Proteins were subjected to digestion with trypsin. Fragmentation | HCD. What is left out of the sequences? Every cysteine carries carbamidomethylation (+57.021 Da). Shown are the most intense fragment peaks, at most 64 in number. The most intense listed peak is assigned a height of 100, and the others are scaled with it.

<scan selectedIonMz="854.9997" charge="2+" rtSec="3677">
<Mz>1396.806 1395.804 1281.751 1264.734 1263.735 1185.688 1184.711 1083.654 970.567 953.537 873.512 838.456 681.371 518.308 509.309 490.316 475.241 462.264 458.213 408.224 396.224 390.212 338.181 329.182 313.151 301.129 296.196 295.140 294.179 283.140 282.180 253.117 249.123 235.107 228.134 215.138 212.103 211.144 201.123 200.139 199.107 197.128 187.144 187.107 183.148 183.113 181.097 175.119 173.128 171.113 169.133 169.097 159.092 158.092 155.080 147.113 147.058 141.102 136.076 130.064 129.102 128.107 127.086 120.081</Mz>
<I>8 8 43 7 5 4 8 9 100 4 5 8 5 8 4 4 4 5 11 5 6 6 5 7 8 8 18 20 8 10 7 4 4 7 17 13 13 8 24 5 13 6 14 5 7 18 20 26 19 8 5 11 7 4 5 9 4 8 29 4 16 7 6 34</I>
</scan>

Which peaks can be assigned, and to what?
int PA-CO	141.102
y1-NH3	158.092
int PA	169.097
int PT-CO	171.113
a2	173.128
y1	175.119
int PT-H2O	181.097
b2-H2O	183.113
int IP-CO	183.148
int SV	187.107
int TI-CO	187.144
int TI-H2O	197.128
int PT	199.107
int IN-CO	200.139
b2	201.123
int IP	211.144
int NP	212.103
int TI	215.138
int IN	228.134
int IPA	282.180
int PAN	283.140
int NPT-H2O	295.140
b3-H2O	296.196
int NPT	313.151
int TIN	329.182
int IPAN	396.224
y4	462.264
int PANLL	509.309
y8	873.512
y9-NH3	953.537
y9	970.567
y10	1083.654
y11	1184.711
y12-H2O	1263.735
y12-NH3	1264.734
y12	1281.751
y13	1395.804
y13+i	1396.806

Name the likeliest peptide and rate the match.
VTINPTIPANLLTSVR (99%)

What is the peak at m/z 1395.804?
m/z 1395.804, ion y13, the last 13 residues (NPTIPANLLTSVR), charge 1+.

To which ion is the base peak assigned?
m/z 970.567: y9, the last 9 residues (PANLLTSVR), charge 1+.